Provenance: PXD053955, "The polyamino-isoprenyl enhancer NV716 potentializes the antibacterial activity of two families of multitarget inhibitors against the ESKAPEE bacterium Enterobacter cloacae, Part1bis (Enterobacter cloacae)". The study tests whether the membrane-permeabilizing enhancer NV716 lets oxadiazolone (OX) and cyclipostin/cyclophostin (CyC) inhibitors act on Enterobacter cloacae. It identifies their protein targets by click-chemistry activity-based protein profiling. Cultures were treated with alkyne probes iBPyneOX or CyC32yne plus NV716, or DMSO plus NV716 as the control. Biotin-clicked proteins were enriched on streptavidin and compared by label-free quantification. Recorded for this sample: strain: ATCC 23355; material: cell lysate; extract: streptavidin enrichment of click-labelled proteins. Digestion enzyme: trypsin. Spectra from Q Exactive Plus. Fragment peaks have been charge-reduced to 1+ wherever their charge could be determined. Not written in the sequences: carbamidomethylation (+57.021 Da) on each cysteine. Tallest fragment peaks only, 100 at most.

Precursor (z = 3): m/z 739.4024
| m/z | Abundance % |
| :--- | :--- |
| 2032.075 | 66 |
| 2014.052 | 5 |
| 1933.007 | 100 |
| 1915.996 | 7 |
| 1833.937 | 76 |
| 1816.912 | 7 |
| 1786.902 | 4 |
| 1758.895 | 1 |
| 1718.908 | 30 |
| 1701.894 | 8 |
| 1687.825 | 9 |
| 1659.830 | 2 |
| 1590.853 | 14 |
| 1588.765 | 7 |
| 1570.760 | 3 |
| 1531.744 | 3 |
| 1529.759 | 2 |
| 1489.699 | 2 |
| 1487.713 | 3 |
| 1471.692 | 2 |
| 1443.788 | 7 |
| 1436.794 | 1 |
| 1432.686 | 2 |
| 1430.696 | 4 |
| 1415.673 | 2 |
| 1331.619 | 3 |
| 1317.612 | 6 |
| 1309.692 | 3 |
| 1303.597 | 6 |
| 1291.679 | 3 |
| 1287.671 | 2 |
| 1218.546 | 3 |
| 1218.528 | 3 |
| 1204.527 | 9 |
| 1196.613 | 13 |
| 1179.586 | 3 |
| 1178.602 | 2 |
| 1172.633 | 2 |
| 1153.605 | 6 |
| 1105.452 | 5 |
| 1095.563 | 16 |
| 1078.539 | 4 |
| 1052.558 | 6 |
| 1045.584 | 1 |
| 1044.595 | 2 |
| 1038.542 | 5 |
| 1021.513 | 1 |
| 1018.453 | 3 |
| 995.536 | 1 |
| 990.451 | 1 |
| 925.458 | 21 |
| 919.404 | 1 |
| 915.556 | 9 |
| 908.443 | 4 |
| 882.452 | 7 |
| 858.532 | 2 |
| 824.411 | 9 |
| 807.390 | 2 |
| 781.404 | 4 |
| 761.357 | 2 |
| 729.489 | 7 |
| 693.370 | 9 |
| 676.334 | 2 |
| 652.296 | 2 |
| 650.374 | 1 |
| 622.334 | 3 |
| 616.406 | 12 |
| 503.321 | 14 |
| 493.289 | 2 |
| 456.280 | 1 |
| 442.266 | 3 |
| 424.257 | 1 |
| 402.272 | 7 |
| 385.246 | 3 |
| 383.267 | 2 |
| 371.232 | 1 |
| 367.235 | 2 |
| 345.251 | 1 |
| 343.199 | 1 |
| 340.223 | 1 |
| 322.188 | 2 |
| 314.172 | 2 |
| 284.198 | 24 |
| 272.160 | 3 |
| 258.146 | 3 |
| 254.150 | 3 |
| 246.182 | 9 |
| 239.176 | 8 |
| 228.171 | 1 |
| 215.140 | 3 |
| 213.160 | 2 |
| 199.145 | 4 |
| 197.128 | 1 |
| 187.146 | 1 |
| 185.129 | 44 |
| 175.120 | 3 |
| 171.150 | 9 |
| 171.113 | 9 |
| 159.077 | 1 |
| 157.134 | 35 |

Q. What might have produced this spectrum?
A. ALVVDQFRDQEGEIITGVVK 99%

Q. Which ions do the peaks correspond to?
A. 157.134 = a2; 159.077 = TG internal; 171.150 = VV-CO internal; 185.129 = b2; 187.146 = IT-CO internal; 197.128 = IT-H2O internal; 199.145 = VV internal; 213.160 = LV internal; 215.140 = IT internal; 228.171 = y2-H2O; 246.182 = y2; 254.150 = ITG-H2O internal; 258.146 = TGV internal; 272.160 = ITG internal; 284.198 = b3; 314.172 = VVD internal; 345.251 = y3; 371.232 = ITGV internal; 383.267 = b4; 385.246 = y4-NH3; 402.272 = y4; 503.321 = y5; 616.406 = y6; 729.489 = y7; 858.532 = y8; 915.556 = y9; 1044.595 = y10; 1287.671 = y12; 1443.788 = y13; 1487.713 = b13; 1590.853 = y14; 1701.894 = y15-NH3; 1718.908 = y15; 1816.912 = y16-NH3; 1833.937 = y16; 1915.996 = y17-NH3; 1933.007 = y17; 2014.052 = y18-H2O; 2032.075 = y18

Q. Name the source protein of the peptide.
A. Transcription termination/antitermination protein NusA (nusA, A0A144G781), residues 124 to 143; it is shared, with other genes numbering 1.